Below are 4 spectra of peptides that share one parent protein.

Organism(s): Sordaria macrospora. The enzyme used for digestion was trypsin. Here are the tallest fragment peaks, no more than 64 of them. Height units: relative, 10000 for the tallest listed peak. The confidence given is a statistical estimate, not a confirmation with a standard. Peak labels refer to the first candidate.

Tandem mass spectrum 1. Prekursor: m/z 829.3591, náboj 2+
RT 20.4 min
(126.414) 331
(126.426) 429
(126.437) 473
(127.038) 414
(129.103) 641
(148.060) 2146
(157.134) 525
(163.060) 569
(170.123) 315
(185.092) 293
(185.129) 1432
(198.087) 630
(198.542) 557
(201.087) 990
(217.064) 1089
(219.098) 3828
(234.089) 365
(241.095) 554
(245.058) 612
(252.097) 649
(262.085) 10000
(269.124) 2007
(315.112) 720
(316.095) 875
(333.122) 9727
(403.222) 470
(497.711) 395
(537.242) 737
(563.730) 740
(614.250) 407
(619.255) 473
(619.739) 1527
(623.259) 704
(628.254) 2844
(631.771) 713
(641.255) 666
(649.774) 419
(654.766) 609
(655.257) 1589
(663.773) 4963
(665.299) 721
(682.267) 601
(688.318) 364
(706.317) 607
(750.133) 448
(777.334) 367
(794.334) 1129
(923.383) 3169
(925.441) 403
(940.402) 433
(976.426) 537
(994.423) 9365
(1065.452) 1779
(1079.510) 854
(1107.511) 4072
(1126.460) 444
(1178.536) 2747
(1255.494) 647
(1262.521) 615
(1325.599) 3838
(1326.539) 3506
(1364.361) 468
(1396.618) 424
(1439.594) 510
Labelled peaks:
y1	148.06
internal AI-CO	157.13
internal PS	185.09
internal AI	185.13
b2-CH4SO	198.09
y2-H2O	201.09
y2	219.10
a2	234.09
b2-NH3	245.06
b2	262.09
b3-CH4SO	269.12
b3-H2O	315.11
b3-NH3	316.10
b3	333.12
y4	403.22
internal PSQSH	537.24
b10++	563.73
b11-H2O++	619.26
b11-NH3++	619.74
b11++	628.25
b12-H2O++	654.77
b12-NH3++	655.26
b12++	663.77
internal PSQSHQ	665.30
b10	1126.46
b11	1255.49
y12	1325.60
b12	1326.54
y13	1396.62
Top hit: M(ox)NAPSQSHQEEAIAE
Confidence in the match: secure

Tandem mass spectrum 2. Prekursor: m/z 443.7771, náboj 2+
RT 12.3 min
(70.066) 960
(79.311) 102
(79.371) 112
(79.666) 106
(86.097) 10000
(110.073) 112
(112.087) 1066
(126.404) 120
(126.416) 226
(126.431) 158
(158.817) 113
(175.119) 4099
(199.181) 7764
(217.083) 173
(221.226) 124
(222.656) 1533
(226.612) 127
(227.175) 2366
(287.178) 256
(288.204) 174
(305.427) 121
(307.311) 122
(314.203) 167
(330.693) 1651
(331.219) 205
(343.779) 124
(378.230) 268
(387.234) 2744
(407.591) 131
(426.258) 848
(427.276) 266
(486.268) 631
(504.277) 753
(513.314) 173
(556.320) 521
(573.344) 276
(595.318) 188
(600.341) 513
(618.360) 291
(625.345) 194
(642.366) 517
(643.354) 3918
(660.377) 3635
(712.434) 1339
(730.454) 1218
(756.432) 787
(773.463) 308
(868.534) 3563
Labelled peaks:
immonium L/I	86.10
immonium R-NH3	112.09
y1	175.12
a2	199.18
internal SE	217.08
b2	227.18
y4++	287.18
b3	314.20
y5++	330.69
y2	331.22
y6-H2O++	378.23
y6++	387.23
y3-NH3	427.28
internal SEIR	486.27
y4-NH3	556.32
y4	573.34
y5-H2O	642.37
y5-NH3	643.35
y5	660.38
b6	712.43
y6-NH3	756.43
y6	773.46
Top hit: LLSEIRR
Confidence in the match: secure

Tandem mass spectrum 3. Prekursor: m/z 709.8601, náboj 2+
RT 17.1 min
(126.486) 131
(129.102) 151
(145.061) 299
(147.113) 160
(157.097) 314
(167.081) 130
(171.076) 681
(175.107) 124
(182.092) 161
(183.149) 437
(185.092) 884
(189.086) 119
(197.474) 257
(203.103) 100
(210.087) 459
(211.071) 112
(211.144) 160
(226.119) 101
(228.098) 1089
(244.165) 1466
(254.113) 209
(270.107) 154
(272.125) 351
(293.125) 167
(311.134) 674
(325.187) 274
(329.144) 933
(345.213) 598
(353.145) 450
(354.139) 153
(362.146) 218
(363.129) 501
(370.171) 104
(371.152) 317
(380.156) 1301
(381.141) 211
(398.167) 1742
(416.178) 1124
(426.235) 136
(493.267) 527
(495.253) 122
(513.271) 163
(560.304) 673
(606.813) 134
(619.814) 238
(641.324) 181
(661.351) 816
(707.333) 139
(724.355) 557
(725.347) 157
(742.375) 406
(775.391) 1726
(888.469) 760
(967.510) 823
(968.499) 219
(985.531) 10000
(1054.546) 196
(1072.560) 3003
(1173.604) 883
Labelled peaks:
y1-H2O	129.10
b2	145.06
y1	147.11
internal SP-CO	157.10
internal SP-H2O	167.08
internal ST-H2O	171.08
internal TT-CO	175.11
internal PL-CO	183.15
internal SP	185.09
internal ST	189.09
internal TT	203.10
internal PL	211.14
b3-H2O	228.10
y2	244.17
internal PLN	325.19
b4-H2O	329.14
y3	345.21
b5-H2O	416.18
internal PLNT	426.24
y9++	493.27
y5	560.30
internal PLNTSQ	641.32
y6	661.35
y7	775.39
y8	888.47
y9-H2O	967.51
y9-NH3	968.50
y9	985.53
y10-H2O	1054.55
y10	1072.56
y11	1173.60
Top hit: GSTTSPLNTSQTPK
Confidence in the match: secure

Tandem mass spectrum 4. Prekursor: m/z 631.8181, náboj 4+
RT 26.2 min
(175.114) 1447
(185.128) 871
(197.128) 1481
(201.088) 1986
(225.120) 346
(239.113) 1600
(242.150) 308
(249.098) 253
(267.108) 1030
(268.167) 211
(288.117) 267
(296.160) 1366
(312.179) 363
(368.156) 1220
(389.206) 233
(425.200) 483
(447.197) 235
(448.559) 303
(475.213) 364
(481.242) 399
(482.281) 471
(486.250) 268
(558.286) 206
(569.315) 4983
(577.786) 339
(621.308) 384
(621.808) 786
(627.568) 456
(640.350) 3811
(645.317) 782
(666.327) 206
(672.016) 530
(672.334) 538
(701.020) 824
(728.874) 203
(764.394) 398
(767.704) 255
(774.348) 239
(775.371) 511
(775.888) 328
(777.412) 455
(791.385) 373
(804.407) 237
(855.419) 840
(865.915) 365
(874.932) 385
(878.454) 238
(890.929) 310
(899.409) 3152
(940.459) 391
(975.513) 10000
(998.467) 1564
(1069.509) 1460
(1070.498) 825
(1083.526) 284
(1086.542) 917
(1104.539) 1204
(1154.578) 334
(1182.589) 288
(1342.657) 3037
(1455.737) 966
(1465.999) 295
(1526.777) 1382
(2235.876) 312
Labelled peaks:
internal LA	185.13
a2	197.13
internal AE	201.09
b2	225.12
internal TH	239.11
internal HE-H2O	249.10
internal HE	267.11
a3	268.17
internal AES	288.12
b3	296.16
y2	312.18
internal THE	368.16
y7++	389.21
b4	425.20
y4	482.28
y5	569.32
y11++	621.31
p-NH3++++	627.57
y6	640.35
b15++	775.37
y7	777.41
y15-H2O++	804.41
b17-NH3++	865.92
y8	878.45
b9	899.41
y9	975.51
b10	998.47
b11	1069.51
y10-H2O	1086.54
y10	1104.54
b12	1182.59
y12	1342.66
y13	1455.74
y14	1526.78
Top hit: (pyro)-QLAESSGKDVAITHEPTHASGLHR
Confidence in the match: secure

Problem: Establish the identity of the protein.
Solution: Uncharacterized protein (SMACR_03783, A0A8S8ZGV5).

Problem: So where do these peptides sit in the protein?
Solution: GSTTSPLNTSQTPK (73-86), LLSEIRR (161-167), QLAESSGKDVAITHEPTHASGLHR (295-318), MNAPSQSHQEEAIAE (330-344).

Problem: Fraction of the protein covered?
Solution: 60 of 344 amino acid residues (17%).